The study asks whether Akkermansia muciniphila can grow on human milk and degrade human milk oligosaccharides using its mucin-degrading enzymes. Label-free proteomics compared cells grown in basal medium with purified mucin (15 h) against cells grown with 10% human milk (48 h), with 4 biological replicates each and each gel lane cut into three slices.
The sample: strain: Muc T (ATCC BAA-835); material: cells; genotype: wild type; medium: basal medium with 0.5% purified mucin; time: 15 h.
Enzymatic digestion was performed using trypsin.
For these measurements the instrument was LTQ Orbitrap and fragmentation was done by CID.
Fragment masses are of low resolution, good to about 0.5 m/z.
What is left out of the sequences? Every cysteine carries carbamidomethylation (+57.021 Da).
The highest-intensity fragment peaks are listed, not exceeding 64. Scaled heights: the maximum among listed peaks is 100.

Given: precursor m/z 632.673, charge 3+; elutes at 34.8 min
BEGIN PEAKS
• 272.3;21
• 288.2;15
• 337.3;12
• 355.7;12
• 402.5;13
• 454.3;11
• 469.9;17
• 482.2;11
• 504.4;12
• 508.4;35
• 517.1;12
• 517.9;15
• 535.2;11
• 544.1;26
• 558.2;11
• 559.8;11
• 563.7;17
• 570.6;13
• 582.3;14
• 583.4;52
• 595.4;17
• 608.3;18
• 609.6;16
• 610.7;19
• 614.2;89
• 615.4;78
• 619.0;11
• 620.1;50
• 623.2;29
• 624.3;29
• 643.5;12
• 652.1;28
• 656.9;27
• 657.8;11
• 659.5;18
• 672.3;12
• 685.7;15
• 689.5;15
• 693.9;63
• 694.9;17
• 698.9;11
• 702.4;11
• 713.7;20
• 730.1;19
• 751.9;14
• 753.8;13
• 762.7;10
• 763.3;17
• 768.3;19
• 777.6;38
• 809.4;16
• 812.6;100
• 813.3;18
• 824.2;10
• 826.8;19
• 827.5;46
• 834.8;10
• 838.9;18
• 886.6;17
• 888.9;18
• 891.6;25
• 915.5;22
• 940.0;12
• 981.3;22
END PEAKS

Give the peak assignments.
b6-H2O (535.2), y10^2+ (558.2), b12^2+ (583.4), b7 (652.1), y12^2+ (672.3), y6 (730.1), b15^2+ or b8-H2O (763.3), y14^2+ (777.6), b16^2+ (812.6), b10 (981.3)

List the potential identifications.
LAASPLVETVNAACQVPR
Confidence in the match: 99%

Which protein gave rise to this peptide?
FtsX-like permease family protein (Amuc_0334, B2UMW7), residues 88 to 105.

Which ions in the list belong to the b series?
b7, b10, b12 and b16.